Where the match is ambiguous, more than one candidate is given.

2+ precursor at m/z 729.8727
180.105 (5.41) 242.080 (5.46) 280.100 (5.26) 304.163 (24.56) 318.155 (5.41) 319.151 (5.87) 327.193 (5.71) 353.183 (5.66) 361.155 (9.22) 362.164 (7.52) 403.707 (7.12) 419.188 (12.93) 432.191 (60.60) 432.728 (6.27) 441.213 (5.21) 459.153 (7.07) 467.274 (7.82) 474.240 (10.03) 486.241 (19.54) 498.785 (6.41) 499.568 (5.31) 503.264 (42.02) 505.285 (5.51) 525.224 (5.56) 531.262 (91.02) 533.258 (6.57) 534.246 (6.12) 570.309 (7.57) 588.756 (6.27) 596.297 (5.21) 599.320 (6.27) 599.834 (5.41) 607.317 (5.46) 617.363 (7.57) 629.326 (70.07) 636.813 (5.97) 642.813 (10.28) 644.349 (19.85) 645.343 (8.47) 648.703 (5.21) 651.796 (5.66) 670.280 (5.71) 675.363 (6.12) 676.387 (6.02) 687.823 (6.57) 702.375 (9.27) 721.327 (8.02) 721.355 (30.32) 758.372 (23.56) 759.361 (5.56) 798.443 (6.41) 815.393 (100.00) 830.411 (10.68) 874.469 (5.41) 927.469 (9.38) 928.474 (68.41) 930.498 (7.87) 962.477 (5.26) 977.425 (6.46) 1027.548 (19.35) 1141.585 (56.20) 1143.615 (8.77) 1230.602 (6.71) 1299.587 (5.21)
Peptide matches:
#1 [+57.0215]-IM[+15.9949]NVIGEPIDER [probable, 90%]
Explained intensity: 68%
Source protein: ATP synthase F(1) complex subunit beta, mitochondrial (ATP5F1B, P06576)
Precursor neutral mass: 1457.731 Da
Marked peaks:
304.163: y2
419.188: y3
629.326: y5
758.372: y6
815.393: y7
928.474: y8
1027.548: y9
1141.585: y10
318.155: b2
432.191: b3
531.262: b4
644.349: b5
830.411: b7
927.469: b8
503.264: a4
721.355: precursor-NH3 2+
361.155: int(M[+15.9949]NV)
474.240: int(M[+15.9949]NVI)

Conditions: The sample was prepared from Homo sapiens. Conditions of this sample: strain: FreeStyle 293-F; material: cells; treatment: glucagon (1-29); dose: 1 µM; time: 10 min. Proteins were proteolysed with trypsin.